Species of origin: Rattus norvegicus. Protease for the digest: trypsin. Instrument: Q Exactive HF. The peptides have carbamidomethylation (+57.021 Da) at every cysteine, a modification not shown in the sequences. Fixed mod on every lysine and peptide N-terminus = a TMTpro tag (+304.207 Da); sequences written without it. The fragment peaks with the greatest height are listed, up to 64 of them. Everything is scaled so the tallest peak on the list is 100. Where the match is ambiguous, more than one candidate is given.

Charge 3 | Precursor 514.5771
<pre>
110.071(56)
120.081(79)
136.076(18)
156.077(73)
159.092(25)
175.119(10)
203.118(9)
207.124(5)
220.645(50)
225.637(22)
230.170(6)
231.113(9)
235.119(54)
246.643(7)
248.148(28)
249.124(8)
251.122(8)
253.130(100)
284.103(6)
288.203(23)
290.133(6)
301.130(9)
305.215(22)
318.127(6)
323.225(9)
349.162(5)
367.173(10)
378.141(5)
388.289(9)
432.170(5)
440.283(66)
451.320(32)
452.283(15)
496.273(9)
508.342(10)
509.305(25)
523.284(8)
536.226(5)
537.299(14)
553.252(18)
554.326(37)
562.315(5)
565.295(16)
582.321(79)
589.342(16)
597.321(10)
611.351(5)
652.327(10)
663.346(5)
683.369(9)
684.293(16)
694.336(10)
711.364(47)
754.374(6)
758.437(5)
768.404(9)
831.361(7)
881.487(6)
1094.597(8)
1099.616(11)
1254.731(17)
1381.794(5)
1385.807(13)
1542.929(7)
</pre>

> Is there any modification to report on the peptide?
No, there is none to report.

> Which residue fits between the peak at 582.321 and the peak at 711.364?
That is a gap of 129.043, so it matches glutamate (E) (residue mass 129.043).

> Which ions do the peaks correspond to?
mz,ion
110.071,H immonium
120.081,F immonium
136.076,Y immonium
156.077,y1
159.092,W immonium
235.119,y2-H2O
253.130,y2
290.133,internal MW-CO
301.130,internal WN
305.215,cleaved tag
318.127,internal MW
349.162,y3-H2O
367.173,y3
432.170,internal MWN
536.226,y4-NH3
553.252,y4
554.326,a2
565.295,b2-NH3
582.321,b2
683.369,a3
684.293,y5
694.336,b3-NH3
711.364,b3
831.361,y6

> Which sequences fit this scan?
1. NYEFMWNPH: 0.99

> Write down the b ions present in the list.
b2 and b3.

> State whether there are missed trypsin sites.
Count: 0.